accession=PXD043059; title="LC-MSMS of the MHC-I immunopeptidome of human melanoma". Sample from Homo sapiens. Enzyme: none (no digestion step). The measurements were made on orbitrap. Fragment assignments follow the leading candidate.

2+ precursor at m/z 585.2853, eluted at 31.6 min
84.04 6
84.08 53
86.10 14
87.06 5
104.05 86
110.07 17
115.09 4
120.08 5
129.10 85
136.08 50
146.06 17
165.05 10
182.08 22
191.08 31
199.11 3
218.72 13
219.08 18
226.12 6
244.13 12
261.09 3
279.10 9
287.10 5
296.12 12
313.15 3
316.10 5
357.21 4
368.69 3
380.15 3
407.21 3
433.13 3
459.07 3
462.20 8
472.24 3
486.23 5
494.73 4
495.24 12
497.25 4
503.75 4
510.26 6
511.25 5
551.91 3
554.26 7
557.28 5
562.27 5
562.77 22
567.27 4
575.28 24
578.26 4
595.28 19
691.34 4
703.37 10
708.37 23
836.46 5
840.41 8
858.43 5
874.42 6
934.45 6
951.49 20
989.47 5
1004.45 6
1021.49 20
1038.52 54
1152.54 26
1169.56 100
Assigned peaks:
imm. K-NH3 84.08
imm. L/I 86.10
imm. N 87.06
imm. M 104.05
imm. Y 136.08
y1 182.08
a2 191.08
b2 219.08
internal DK 244.13
y2-NH3 279.10
y2 296.12
b3-H2O 316.10
internal DKL 357.21
b4 462.20
b9-NH3++ 486.23
y9-NH3++ 511.25
b5-H2O 557.28
b5 575.28
y5-NH3 578.26
y5 595.28
y6-NH3 691.34
b6 703.37
y6 708.37
y7 836.46
y8-NH3 934.45
y8 951.49
y9-NH3 1021.49
y9 1038.52
p 1169.56
Sequences that fit:
  MSDKLKGNNY (99%)
Modifications: none | Theoretical neutral mass: 1168.5547 Da | Intensity explained: 66% | Backbone bonds with an ion: 8 of 9 | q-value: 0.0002 | Protein: Breast cancer type 2 susceptibility protein (BRCA2, P51587) | Organism: Homo sapiens | Order not shown by the fragments: G7-N8